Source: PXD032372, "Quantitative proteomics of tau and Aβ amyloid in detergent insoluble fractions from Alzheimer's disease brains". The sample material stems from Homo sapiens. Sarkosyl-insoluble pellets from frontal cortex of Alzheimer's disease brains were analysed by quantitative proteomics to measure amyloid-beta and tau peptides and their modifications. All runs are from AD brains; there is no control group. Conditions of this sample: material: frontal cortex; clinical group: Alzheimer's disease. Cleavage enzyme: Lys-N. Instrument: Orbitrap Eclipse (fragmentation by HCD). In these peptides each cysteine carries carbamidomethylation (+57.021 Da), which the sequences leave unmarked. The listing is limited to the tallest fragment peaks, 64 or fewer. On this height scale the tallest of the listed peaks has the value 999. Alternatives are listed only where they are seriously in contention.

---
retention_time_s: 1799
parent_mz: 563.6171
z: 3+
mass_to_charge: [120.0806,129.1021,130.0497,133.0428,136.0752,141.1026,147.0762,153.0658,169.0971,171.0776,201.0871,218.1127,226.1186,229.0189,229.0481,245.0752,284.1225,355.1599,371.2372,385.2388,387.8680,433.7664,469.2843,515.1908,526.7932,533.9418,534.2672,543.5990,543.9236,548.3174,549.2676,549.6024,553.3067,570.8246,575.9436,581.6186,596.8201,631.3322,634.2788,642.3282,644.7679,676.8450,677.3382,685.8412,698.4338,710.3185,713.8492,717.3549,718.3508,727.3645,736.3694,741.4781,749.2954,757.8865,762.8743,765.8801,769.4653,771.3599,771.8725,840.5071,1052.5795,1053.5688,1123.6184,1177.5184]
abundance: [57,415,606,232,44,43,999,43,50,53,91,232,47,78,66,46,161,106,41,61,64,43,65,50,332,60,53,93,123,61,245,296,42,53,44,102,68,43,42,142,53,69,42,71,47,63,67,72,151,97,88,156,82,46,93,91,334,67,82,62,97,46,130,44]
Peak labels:
147.0762 → y1
218.1127 → y2
698.4338 → b7
769.4653 → b8
385.2388 → b8++
433.7664 → b9++
469.2843 → b10++
1052.5795 → b11
526.7932 → b11++
1123.6184 → b12
642.3282 → b13++
685.8412 → b14++
736.3694 → b15++
130.0497 → y1-NH3
201.0871 → y2-NH3
771.8725 → y16-H2O++
553.3067 → b12-H2O++
676.8450 → b14-H2O++
677.3382 → b14-NH3++
727.3645 → b15-H2O++
762.8743 → b16-H2O++
141.1026 → int(AP-CO)
169.0971 → int(AP)
226.1186 → int(GAP)
284.1225 → int(PAD)
355.1599 → int(APAD)
515.1908 → int(PADAC)
133.0428 → Imm-C(cam)
Potential peptides:
* KRVGLSGAPADACSTAQ | 0.99
Molecular formula: C68H117N23O25S
Theoretical neutral mass: 1687.8312 Da
Precursor error: -1.0 ppm
Share of listed intensity explained: 58%
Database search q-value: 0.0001
From protein: N-acylneuraminate cytidylyltransferase (CMAS, Q8NFW8)
Residues the ladder does not order: K1-G7